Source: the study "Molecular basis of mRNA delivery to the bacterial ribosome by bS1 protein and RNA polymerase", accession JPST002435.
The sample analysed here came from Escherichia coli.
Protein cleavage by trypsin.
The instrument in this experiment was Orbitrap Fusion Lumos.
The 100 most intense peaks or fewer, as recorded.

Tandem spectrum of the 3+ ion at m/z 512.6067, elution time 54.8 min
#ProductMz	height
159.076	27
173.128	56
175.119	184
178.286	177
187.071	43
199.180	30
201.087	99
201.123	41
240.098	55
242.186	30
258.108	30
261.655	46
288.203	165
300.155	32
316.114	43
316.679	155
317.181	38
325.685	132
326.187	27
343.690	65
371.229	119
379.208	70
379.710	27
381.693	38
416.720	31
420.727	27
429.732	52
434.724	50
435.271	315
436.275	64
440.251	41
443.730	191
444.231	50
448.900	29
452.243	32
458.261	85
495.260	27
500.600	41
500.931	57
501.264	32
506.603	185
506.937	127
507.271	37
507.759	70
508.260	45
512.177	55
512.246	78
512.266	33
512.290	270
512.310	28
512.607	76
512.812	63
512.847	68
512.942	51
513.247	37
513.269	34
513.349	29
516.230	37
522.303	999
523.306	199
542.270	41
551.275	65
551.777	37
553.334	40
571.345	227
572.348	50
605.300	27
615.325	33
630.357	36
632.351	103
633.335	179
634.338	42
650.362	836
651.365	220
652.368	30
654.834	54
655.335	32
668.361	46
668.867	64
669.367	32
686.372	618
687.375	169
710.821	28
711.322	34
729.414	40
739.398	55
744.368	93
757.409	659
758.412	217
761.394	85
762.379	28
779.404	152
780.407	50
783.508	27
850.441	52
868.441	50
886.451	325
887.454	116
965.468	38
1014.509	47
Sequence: KLESLDAEQSFIR, 99%
PTMs: none
Calculated mass: 1534.7991 Da
Share of listed intensity explained: 84%
Cleavages seen: 11 of 12
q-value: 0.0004
Protein: Transcriptional regulatory protein BaeR (baeR, P69228)
Location: 211-223
Neutral mass: 1534.798 Da
Order not shown by the fragments: K1-L2
Annotation:
int. DA-CO: 159.076
int. SL-CO: 173.128
y1: 175.119
int. DA: 187.071
int. AE: 201.087
int. SL: 201.123
int. EQ-H2O: 240.098
b2: 242.186
int. EQ: 258.108
y4(2+): 261.655
y2: 288.203
int. LDA: 300.155
int. DAE: 316.114
y5-H2O(2+): 316.679
y5-H2O(2+) iso1: 317.181
y5(2+): 325.685
y5(2+) iso1: 326.187
b6(2+): 343.690
b3: 371.229
b7(2+): 379.208
b7(2+) iso1: 379.710
y6-NH3(2+): 381.693
y7-H2O(2+): 416.720
b8-H2O(2+): 434.724
y3: 435.271
y3 iso1: 436.275
b4-H2O: 440.251
b8(2+): 443.730
b8(2+) iso1: 444.231
b4: 458.261
p-H2O(3+): 506.603
p-H2O(3+) iso1: 506.937
p-H2O(3+) iso2: 507.271
b9(2+): 507.759
b9(2+) iso1: 508.260
p(3+): 512.607
p(3+) iso1: 512.942
y4: 522.303
y4 iso1: 523.306
b10-H2O(2+): 542.270
b10(2+): 551.275
b10(2+) iso1: 551.777
b5-H2O: 553.334
b5: 571.345
b5 iso1: 572.348
y5-H2O: 632.351
y5-NH3: 633.335
y5-NH3 iso1: 634.338
y5: 650.362
y5 iso1: 651.365
y5 iso2: 652.368
b6-H2O: 668.361
b6-H2O iso1: 669.367
b6: 686.372
b6 iso1: 687.375
a7: 729.414
b7-H2O: 739.398
b7: 757.409
b7 iso1: 758.412
y6-H2O: 761.394
y6-NH3: 762.379
y6: 779.404
y6 iso1: 780.407
y7: 850.441
b8-H2O: 868.441
b8: 886.451
b8 iso1: 887.454
y8: 965.468
b9: 1014.509